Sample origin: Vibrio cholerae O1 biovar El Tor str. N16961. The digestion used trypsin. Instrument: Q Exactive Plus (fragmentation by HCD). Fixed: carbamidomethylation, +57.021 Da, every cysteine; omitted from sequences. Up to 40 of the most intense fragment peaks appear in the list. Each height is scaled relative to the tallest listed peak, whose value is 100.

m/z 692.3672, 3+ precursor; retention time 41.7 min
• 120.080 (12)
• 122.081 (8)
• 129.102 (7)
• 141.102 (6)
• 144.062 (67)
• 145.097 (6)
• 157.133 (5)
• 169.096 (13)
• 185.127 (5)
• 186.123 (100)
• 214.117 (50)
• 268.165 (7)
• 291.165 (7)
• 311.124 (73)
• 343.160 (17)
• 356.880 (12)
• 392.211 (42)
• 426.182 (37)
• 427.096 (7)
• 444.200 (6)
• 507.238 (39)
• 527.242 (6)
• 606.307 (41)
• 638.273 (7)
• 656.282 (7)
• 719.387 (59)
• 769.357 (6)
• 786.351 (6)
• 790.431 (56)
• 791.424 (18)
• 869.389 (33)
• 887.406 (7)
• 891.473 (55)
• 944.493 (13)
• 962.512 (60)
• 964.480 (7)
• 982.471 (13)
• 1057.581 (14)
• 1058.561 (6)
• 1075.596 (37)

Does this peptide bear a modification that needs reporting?
None to report.

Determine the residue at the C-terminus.
Lysine, written K.

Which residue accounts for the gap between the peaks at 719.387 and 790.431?
Observed 71.044, residue mass 71.037, matched to alanine (A).

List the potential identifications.
NVEEGGSLTIIATALVDTGSK (confidence 0.99)

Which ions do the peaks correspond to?
291.165 is y3+, 392.211 is y4+, 507.238 is y5+, 606.307 is y6+, 719.387 is y7+, 790.431 is y8+, 891.473 is y9+, 962.512 is y10+, 1075.596 is y11+, 214.117 is b2+, 343.160 is b3+, 786.351 is b8+, 887.406 is b9+, 129.102 is y1-H2O+, 944.493 is y10-H2O+, 1057.581 is y11-H2O+, 1058.561 is y11-NH3+, 869.389 is b9-H2O+, 982.471 is b10-H2O+, 186.123 is a2+, 157.133 is int IA-CO, 185.127 is int IA